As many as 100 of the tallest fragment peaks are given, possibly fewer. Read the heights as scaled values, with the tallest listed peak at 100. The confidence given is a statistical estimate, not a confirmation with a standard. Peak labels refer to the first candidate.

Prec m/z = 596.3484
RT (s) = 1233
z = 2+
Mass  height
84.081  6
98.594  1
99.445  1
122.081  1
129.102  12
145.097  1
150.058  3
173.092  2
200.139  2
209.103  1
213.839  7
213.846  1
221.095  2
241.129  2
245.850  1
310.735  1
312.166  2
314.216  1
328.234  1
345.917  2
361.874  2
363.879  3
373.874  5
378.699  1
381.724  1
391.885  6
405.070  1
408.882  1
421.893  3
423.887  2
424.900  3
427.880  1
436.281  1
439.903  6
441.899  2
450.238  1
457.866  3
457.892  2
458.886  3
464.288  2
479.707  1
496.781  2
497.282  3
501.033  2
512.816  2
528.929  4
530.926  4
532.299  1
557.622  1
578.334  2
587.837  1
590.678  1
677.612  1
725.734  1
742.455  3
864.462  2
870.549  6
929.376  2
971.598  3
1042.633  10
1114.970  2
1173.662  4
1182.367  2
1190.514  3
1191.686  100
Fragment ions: 150.058 (y(1) +M); 221.095 (y(2) +A); 450.238 (y(4) +KT); 578.334 (y(5) +K); 864.462 (y(8) +QAS); 496.781 (y(9)++ +K); 532.299 (y(10)++ +A); 200.139 (b(2) +KA); 328.234 (b(3) +K); 742.455 (b(7)); 870.549 (b(8) +K); 971.598 (b(9) +T); 1042.633 (b(10) +A); 512.816 (b(10)-H2O++); 587.837 (precursor-NH3++); 1191.686 (precursor); 84.081 (immonium K-NH3)
Top hit: KAKQASKKTAM (prob. 0.99)
Mods: none | Elemental formula: C50H94N16O15S | Theoretical neutral mass: 1190.6805 Da | Share of listed intensity explained: 56% | Backbone bonds with an ion: 8 of 10 | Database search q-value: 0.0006 | Taxon: Homo sapiens | Residues the ladder does not order: Q4-S6

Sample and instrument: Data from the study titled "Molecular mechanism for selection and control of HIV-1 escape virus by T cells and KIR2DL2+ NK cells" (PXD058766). Species in the dataset: Homo sapiens and Human immunodeficiency virus 1. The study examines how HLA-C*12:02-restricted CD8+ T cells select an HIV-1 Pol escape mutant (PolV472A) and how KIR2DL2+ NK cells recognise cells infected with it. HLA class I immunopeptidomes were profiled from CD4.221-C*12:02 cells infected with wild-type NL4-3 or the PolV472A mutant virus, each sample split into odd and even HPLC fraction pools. The sample: strain: CD4.221-C*12:02; material: B lymphoblastoid cells; treatment: HIV-1 NL4-3 infection; genotype: virus wild type; time: 3 days post infection; extract: HLA class I peptides (W6/32 immunoprecipitation); fraction: odd fraction pool. Which protease was used? None; the peptides were measured undigested. Instrument for these spectra: Q Exactive HF.